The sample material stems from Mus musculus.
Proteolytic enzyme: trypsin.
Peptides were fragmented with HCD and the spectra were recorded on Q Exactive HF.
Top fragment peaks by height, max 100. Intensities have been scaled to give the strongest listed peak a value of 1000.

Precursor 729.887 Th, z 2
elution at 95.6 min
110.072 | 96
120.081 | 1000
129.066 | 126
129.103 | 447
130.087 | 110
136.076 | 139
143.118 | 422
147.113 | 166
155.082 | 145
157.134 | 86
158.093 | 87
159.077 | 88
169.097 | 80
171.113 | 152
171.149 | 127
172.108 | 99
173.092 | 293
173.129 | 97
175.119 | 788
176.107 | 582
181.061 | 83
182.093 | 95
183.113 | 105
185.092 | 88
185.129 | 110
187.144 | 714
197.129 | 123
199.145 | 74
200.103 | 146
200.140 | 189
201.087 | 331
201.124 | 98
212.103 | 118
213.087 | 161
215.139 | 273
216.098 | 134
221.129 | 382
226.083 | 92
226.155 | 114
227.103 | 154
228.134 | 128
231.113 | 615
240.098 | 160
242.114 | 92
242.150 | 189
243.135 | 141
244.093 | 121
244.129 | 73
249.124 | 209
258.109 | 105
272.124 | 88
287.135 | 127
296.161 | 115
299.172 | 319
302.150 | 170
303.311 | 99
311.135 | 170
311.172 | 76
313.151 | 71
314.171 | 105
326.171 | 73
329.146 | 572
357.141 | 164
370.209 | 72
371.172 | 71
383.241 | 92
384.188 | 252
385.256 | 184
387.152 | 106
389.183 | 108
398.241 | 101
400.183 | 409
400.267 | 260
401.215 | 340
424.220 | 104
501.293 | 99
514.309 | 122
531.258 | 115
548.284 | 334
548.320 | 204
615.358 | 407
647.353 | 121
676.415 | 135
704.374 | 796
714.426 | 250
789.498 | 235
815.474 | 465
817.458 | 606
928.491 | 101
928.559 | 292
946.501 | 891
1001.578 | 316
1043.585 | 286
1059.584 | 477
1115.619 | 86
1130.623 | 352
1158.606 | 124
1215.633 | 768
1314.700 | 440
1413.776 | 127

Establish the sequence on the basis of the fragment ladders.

The precursor's neutral mass is 1457.759 Da, given m/z 729.887 and charge 2+.

From the C-terminus, the y series, with water plus one proton (19.018) as its origin:
y1 175.119: +156.101 = R
y3 401.215: +226.096 = tentatively E + P, order unknown
y4 548.284: +147.069 = F
y5 647.353: +99.069 = V
y6 704.374: +57.021 = G
y7 817.458: +113.084 = L/I
y8 946.501: +129.043 = E
y9 1059.584: +113.083 = L/I
y10 1130.623: +71.039 = A
From the final y ion to the whole peptide (MH+): 328.14 = an unread stretch

b series, reading in from the N-terminus, initial value a proton (1.007):
b2 201.087: +200.080 = tentatively A + E, order unknown
b3 329.146: +128.059 = Q
b4 400.183: +71.037 = A

From these steps alone: (200.080 Da)QALELGVF(226.096 Da)R. Each L may be isoleucine.

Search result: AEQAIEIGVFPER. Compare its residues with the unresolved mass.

200.080: AE, 200.080 by calculation
226.096: PE, 226.095 by calculation
Calculated mass 1457.751 Da; observed 1457.759 Da.

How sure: 99%
What each peak is:
175.119 → y(1)+
401.215 → y(3)+
548.284 → y(4)+
647.353 → y(5)+
704.374 → y(6)+
817.458 → y(7)+
946.501 → y(8)+
1059.584 → y(9)+
1130.623 → y(10)+
201.087 → b(2)+
329.146 → b(3)+
400.183 → b(4)+
158.093 → y(1)-NH3+
287.135 → y(2)-NH3+
384.188 → y(3)-NH3+
531.258 → y(4)-NH3+
928.491 → y(8)-H2O+
311.135 → b(3)-H2O+
173.092 → a(2)+
296.161 → internal AIE-H2O
314.171 → internal AIE
120.081 → F immonium